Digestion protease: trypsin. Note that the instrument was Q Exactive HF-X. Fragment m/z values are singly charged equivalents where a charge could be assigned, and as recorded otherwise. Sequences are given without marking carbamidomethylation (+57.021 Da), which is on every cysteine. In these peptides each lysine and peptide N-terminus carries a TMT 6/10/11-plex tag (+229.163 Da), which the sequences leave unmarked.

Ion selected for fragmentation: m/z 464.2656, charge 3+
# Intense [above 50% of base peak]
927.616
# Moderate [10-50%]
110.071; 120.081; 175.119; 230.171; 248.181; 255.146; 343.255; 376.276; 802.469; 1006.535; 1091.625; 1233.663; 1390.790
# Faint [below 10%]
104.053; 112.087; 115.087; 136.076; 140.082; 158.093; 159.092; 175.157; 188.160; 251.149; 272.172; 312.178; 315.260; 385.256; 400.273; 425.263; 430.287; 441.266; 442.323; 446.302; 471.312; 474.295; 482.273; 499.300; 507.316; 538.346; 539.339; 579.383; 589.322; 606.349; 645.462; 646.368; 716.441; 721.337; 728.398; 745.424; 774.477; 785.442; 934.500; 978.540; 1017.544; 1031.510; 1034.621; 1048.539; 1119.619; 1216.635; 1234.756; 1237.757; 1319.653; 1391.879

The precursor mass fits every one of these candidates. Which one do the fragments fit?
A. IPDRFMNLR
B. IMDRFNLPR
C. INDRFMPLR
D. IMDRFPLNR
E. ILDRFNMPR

Option: B; peptide: IMDRFNLPR.

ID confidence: 99%
Peaks accounted for: 175.12 = y1+, 272.17 = y2+, 385.26 = y3+, 499.30 = y4+, 646.37 = y5+, 802.47 = y6+, 1048.54 = y8+, 343.26 = b1+, 474.30 = b2+, 589.32 = b3+, 745.42 = b4+, 1006.54 = b6+, 1119.62 = b7+, 158.09 = y1-NH3+, 255.15 = y2-NH3+, 482.27 = y4-NH3+, 785.44 = y6-NH3+, 1031.51 = y8-NH3+, 728.40 = b4-NH3+, 315.26 = a1+, 446.30 = a2+, 978.54 = a6+, 1091.63 = a7+, 1390.79 = prec+, 104.05 = M immonium, 112.09 = R-NH3 immonium, 120.08 = F immonium, 230.17 = intact tag